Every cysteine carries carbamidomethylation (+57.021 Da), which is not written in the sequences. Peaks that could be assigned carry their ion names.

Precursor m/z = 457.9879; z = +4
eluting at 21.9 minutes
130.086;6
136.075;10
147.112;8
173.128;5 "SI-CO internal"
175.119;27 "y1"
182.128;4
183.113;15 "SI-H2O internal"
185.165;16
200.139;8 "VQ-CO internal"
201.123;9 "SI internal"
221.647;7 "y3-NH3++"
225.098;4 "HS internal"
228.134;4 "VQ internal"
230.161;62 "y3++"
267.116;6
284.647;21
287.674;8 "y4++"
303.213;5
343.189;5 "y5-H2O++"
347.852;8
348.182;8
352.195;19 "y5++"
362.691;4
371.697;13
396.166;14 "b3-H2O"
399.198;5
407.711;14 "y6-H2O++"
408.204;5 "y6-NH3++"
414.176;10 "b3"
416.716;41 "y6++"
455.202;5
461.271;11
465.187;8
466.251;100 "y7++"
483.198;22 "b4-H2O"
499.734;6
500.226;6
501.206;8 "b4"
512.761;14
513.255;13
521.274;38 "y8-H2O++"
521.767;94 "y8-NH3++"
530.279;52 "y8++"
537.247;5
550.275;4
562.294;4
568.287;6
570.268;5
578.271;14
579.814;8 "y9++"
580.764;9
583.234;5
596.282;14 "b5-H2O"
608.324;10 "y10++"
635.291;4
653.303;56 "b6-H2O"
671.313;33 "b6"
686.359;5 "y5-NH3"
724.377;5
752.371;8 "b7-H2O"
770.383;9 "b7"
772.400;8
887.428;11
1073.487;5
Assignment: EFHSIGVQVEEDKRR
Estimated probability: 0.99
Monoisotopic mass: 1827.9228 Da | Precursor mass error: -0.1 ppm | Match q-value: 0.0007 | Protein: Disks large-associated protein 3 (Dlgap3, Q6PFD5) | Position in protein: 652-666

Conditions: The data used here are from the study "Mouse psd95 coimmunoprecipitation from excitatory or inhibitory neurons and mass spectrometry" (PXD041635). The specimen is from Mus musculus. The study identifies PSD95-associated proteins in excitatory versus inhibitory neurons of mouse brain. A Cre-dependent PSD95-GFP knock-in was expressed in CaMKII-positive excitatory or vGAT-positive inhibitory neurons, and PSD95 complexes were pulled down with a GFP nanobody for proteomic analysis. Conditions of this sample: genotype: PSD95-GFP knock-in, Cre in vGAT inhibitory neurons; neuron type: inhibitory; extract: GFP nanobody pull-down of PSD95 complexes. The protease used was trypsin. MS instrument: LTQ | fragmentation: HCD.